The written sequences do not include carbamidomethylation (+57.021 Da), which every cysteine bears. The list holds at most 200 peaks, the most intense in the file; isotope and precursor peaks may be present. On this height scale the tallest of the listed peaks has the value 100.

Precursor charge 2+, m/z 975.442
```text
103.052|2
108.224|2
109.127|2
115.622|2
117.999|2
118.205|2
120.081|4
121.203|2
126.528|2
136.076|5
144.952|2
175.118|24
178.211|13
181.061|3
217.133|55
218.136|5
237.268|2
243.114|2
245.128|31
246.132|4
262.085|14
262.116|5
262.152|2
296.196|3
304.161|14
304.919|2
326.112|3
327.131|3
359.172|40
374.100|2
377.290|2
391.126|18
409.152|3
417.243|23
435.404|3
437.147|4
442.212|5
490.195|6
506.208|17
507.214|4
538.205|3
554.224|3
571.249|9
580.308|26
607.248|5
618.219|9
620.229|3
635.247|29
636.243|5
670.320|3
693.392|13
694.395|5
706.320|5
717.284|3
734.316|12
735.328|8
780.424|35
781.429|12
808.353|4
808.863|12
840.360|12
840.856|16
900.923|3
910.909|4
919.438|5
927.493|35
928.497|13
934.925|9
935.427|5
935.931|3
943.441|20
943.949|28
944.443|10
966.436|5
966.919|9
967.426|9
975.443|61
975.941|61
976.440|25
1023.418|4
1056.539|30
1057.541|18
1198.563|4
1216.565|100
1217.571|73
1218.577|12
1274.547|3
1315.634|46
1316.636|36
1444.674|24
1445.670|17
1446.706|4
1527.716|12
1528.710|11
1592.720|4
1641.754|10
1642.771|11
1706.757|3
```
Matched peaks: 1216.565 is y9; 1217.571 is y9 iso1; 975.443 is precursor++; 975.941 is precursor++ iso1; 217.133 is a2; 1315.634 is y10; 359.172 is b3; 1316.636 is y10 iso1; 927.493 is y7; 780.424 is y6; 245.128 is b2; 1056.539 is y8; 635.247 is b5; 943.949 is precursor-CH4SO++ iso1; 580.308 is y4; 976.440 is precursor++ iso2; 175.118 is y1; 1444.674 is y11; 417.243 is y3; 943.441 is precursor-CH4SO++; 391.126 is internal NM(ox)E; 1057.541 is y8 iso1; 1445.670 is y11 iso1; 506.208 is b4; 262.085 is internal NM(ox); 304.161 is y2; 928.497 is y7 iso1; 693.392 is y5; 1527.716 is y12-CH4SO; 1218.577 is y9 iso2; 734.316 is b6; 781.429 is y6 iso1; 1528.710 is y12-CH4SO iso1; 1642.771 is y13-CH4SO iso1; 1641.754 is y13-CH4SO; 944.443 is precursor-CH4SO++ iso2; 967.426 is precursor-NH3++ iso1; 618.219 is b5-NH3; 966.919 is precursor-NH3++; 571.249 is b5-CH4SO; 735.328 is b6 iso1; 490.195 is internal NM(ox)EV; 136.076 is immonium Y; 442.212 is b4-CH4SO; 636.243 is b5 iso1; 966.436 is precursor-H2O++; 262.116 is internal FN; 218.136 is a2 iso1; 706.320 is a6; 607.248 is a5; 694.395 is y5 iso1; 437.147 is internal CEF; 120.081 is immonium F; 246.132 is b2 iso1; 507.214 is b4 iso1; 1198.563 is y9-H2O; 409.152 is internal FNM(ox); 670.320 is b6-CH4SO; 717.284 is b6-NH3
Likeliest peptide: PFNM(ox)EVCEFSLYLER
Conf.: high
Mods: oxidation on M4 | Molecular formula: C87H128N20O27S2 | Theoretical neutral mass: 1948.8699 Da | Bonds covered: 13 of 14 | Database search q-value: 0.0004 | Observed mass: 1948.869 Da | Specificity: one end was not made by the enzyme

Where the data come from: Experimental condition: run type: standard; material: synthetic tryptic peptide pool. Instrument = Orbitrap Fusion ETD; fragmentation = HCD. Material: synthetic peptides.